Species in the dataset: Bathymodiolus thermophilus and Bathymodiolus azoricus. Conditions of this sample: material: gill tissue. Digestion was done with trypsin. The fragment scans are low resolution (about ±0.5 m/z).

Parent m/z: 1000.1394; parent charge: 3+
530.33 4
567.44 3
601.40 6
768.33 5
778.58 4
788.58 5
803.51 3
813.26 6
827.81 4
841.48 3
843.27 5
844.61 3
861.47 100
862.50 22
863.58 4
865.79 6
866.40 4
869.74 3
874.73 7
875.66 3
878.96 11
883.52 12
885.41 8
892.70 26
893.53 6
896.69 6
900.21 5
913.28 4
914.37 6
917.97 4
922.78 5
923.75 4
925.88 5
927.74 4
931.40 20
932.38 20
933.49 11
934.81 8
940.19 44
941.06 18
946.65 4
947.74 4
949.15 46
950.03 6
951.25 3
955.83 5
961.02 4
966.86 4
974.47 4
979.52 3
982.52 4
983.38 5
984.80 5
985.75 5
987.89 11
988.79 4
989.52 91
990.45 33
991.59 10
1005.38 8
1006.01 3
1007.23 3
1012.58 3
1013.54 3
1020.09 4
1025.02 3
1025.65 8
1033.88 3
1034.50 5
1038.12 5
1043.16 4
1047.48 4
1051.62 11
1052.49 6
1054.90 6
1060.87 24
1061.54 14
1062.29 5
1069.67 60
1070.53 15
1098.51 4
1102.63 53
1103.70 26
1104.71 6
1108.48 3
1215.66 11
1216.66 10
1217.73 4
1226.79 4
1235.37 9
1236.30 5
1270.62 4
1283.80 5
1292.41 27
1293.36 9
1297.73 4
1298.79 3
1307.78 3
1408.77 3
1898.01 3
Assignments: 530.33 = y5, 601.40 = y6, 861.47 = y8, 932.38 = y9, 989.52 = y10, 1102.63 = y11, 1215.66 = y12, 885.41 = b10, 1098.51 = b12, 1270.62 = b14, 892.70 = b19^2, 949.15 = b20^2, 1069.67 = b23^2, 1235.37 = b26^2, 1292.41 = b27^2, 883.52 = b19-18^2, 940.19 = b20-18^2, 1060.87 = b23-18^2 or b23-17^2, 862.50 = y8+i, 933.49 = y9+i, 990.45 = y10+i, 1103.70 = y11+i, 1216.66 = y12+i
Peptide call: SGHSVSSAGDVNGDGLDDLIIGAPYANPDGK (90%)
Theoretical neutral mass: 2997.3952 Da
Mass error: +0.4 ppm
Explained intensity: 61%
Cleavages seen: 11 of 30
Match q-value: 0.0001
Neutral mass: 2997.396 Da